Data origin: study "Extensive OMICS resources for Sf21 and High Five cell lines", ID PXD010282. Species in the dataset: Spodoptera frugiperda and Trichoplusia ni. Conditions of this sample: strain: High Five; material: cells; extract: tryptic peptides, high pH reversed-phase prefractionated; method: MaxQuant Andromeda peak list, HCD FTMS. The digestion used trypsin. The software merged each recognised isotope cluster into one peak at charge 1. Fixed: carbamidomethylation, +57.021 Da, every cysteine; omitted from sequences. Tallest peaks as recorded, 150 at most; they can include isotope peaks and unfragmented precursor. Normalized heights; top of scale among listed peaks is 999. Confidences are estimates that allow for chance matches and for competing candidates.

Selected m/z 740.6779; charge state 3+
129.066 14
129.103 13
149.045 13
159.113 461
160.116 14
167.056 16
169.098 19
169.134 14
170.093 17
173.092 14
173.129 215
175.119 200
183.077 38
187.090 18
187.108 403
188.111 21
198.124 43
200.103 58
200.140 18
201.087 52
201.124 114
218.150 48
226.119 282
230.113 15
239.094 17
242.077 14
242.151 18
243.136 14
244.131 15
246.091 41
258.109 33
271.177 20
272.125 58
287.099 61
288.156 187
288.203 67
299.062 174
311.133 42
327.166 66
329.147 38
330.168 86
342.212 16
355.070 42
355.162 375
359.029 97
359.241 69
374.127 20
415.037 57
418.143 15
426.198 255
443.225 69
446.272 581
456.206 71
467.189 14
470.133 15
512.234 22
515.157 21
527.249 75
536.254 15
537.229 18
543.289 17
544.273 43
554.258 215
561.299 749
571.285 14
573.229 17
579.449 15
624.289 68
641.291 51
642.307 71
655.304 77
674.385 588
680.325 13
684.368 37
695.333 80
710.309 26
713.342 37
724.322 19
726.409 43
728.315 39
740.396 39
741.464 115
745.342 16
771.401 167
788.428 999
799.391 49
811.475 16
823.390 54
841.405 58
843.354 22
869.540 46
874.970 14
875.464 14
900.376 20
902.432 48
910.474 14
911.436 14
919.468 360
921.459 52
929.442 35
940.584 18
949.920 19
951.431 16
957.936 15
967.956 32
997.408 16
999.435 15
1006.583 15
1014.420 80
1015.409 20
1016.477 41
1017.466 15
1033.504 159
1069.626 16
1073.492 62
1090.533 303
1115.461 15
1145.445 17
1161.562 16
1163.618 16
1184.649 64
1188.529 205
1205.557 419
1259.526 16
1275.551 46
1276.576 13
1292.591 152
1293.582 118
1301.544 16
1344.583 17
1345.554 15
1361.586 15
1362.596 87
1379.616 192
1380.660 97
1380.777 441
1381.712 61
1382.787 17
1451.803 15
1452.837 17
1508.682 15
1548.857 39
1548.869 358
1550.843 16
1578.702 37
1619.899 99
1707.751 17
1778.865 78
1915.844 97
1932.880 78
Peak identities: 159.11 a2, 160.12 a2 iso1, 169.10 b2-H2O, 173.09 int(EA-CO), 173.13 int(VT-CO), 175.12 y1, 183.08 int(EA-H2O), 187.11 b2, 188.11 b2 iso1, 198.12 int(PQ-CO), 200.10 int(AQ), 201.09 int(EA), 201.12 int(VT), 226.12 int(PQ), 230.11 int(QE-CO), 246.09 int(NM), 258.11 int(QE), 271.18 y2-NH3, 287.10 int(N(deam)GN), 288.16 b3, 288.20 y2, 311.13 int(QEA-H2O), 327.17 int(TPQ), 329.15 int(QEA), 342.21 y3-NH3, 355.16 int(PQE), 359.24 y3, 418.14 int(N(deam)GNM), 426.20 int(PQEA), 446.27 y4, 456.21 int(TPQE), 543.29 y5-H2O, 544.27 y5-NH3, 554.26 int(PQEAQ), 561.30 y5, 641.29 int(PQEAQS), 642.31 b6, 674.39 y6, 695.33 b7-H2O, 713.34 b7, 745.34 y14-H2O 2+, 771.40 y7-NH3, 788.43 y7, 823.39 b8-H2O, 841.41 b8, 902.43 y8-NH3, 919.47 y8, 957.94 y18-H2O 2+, 1016.48 y9-NH3, 1017.47 y19 2+, 1033.50 y9, 1090.53 y10, 1188.53 y11-NH3, 1205.56 y11, 1292.59 y12, 1362.60 y13-NH3, 1379.62 y13, 1707.75 y16, 1915.84 y18-NH3, 1932.88 y18
Top candidate: SVTPQEAQSSN(deam)GNMNLDSAIR
Match confidence: secure
Runners-up: none found
Modifications: deamidation on N11
Source protein: mRNA-decapping enzyme 1A (LOC113499084, A0A7E5W3M3)
Residues: 250-270
Measured neutral mass: 2219.012 Da
Order not shown by the fragments: S1-V2, P4-Q5